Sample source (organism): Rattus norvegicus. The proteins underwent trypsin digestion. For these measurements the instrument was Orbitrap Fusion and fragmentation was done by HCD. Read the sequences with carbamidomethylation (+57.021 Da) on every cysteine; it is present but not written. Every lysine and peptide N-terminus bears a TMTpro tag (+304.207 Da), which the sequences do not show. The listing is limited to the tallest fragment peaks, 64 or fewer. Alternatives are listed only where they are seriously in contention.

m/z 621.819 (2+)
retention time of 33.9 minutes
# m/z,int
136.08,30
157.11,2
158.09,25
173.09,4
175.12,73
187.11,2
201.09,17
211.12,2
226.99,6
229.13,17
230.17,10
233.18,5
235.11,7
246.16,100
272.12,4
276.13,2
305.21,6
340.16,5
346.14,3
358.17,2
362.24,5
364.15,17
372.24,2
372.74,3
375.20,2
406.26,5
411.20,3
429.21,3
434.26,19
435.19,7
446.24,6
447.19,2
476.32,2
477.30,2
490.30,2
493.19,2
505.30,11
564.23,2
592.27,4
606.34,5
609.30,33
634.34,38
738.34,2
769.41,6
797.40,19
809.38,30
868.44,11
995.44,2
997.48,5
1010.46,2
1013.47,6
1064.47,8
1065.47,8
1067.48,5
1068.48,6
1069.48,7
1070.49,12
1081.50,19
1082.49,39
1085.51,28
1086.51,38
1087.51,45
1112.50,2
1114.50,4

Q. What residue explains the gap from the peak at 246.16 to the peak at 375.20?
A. The separation is 129.04, consistent with glutamate (E) at residue mass 129.04.

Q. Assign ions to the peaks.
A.
y1 +R 175.12
y2 +A 246.16
y3 +E 375.20
y4 +A 446.24
y5 +Y 609.30
y6 +E 738.34
y7 +A 809.38
b1 +E 434.26
b2 +A 505.30
b3 +E 634.34
b4 +Y 797.40
b5 +A 868.44
b6 +E 997.48
y1-H2O 157.11
y1-NH3 158.09
y2-NH3 229.13
y3-NH3 358.17
y4-NH3 429.21
y5-NH3 592.27
a1 406.26
a2 477.30
a3 606.34
a4 769.41
AE-CO internal 173.09
AE internal 201.09
YA internal 235.11
AEA internal 272.12
AEY-H2O internal 346.14
AEY internal 364.15
AEYA internal 435.19
EYAE internal 493.19
Imm-Y 136.08
whole tag 305.21

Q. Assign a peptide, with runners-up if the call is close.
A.
1. EAEYAEAR [firm, 99%]

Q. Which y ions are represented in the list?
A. y1, y2, y3, y4, y5, y6 and y7.